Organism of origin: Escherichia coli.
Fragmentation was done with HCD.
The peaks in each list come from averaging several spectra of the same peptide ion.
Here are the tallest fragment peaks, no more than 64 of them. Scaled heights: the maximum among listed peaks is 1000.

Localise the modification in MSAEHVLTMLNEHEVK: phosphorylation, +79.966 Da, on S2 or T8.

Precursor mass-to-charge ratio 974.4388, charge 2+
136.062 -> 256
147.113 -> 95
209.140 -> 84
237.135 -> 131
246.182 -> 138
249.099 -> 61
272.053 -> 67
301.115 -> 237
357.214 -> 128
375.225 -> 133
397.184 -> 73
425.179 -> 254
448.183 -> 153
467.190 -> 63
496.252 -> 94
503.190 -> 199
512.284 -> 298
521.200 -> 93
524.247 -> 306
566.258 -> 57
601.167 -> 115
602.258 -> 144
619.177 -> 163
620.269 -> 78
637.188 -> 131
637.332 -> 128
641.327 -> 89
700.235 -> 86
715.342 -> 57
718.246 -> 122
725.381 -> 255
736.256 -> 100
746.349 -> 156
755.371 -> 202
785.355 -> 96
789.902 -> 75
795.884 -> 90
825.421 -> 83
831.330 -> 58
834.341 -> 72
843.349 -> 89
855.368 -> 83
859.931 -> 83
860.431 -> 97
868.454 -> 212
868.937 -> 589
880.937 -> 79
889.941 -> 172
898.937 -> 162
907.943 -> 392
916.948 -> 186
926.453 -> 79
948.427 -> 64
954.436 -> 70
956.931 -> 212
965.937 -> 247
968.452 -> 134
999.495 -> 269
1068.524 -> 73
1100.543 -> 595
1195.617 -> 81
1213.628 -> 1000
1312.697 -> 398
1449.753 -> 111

The modified site is S2, giving MS[Phospho]AEHVLTMLNEHEVK. A modification at S2 accounts for y9 at 1100.543, y10 at 1213.628 and y11 at 1312.697, whereas one at T8 does not.

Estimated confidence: 99%
Explained peaks: 147.113 -> y1, 209.140 -> internal HV-CO, 237.135 -> internal HV, 246.182 -> y2, 357.214 -> y3-H2O, 375.225 -> y3, 512.284 -> y4, 641.327 -> y5, 725.381 -> y12²⁺, 755.371 -> y6, 789.902 -> y13²⁺, 825.421 -> y14²⁺, 859.931 -> y15-H3PO4²⁺, 860.431 -> y15-H3PO4²⁺ iso1, 868.454 -> y7, 965.937 -> prec-NH3²⁺, 999.495 -> y8, 1100.543 -> y9, 1195.617 -> y10-H2O, 1213.628 -> y10, 1312.697 -> y11, 1449.753 -> y12